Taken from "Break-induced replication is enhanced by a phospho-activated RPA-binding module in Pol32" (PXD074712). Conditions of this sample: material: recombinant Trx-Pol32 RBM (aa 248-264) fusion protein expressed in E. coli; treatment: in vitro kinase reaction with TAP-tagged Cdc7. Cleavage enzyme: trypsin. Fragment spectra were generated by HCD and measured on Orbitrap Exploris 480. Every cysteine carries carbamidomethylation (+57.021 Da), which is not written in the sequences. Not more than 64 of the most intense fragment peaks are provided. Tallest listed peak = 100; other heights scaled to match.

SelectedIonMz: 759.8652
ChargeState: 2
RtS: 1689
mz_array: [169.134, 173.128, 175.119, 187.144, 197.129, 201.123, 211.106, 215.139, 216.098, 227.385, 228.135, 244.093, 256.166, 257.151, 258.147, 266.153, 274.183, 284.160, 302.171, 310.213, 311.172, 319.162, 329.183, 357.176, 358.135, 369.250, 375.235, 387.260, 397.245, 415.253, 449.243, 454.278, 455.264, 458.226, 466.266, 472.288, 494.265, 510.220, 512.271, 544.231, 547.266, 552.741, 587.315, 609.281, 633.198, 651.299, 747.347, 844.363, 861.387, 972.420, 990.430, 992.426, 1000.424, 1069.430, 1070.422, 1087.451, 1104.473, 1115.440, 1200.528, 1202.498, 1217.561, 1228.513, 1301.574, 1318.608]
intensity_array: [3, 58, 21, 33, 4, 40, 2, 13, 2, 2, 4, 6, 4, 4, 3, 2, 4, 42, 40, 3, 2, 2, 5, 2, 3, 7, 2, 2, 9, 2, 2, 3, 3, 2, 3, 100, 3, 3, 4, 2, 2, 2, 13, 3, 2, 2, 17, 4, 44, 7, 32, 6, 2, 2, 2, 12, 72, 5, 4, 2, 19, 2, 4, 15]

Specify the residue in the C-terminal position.
It is arginine (R).

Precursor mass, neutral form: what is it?
1517.716 Da, found by subtracting 1.00728 from the m/z and multiplying the difference by 2.

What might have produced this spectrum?
1. SLTLNENCDPTVR: high, 99%

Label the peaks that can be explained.
173.13 [a2] | 175.12 [y1] | 187.14 [internal LT-CO] | 197.13 [internal LT-H2O] | 201.12 [b2] | 215.14 [internal LT] | 216.10 [internal NE-CO] | 228.14 [internal LN] | 244.09 [internal NE] | 284.16 [b3-H2O] | 302.17 [b3] | 311.17 [internal TLN-H2O] | 329.18 [internal TLN] | 357.18 [internal LNE] | 358.14 [internal NEN] | 375.24 [y3] | 387.26 [a4] | 397.25 [b4-H2O] | 415.25 [b4] | 454.28 [y4-H2O] | 455.26 [y4-NH3] | 458.23 [internal TLNE] | 472.29 [y4] | 512.27 [b5-NH3] | 544.23 [y9-NH3 2+] | 552.74 [y9 2+] | 587.32 [y5] | 609.28 [y10 2+] | 651.30 [y11-NH3 2+] | 747.35 [y6] | 844.36 [y7-NH3] | 861.39 [y7] | 972.42 [y8-H2O] | 990.43 [y8] | 1087.45 [y9-NH3] | 1104.47 [y9] | 1200.53 [y10-NH3] | 1217.56 [y10] | 1228.51 [b11-NH3] | 1301.57 [y11-NH3] | 1318.61 [y11]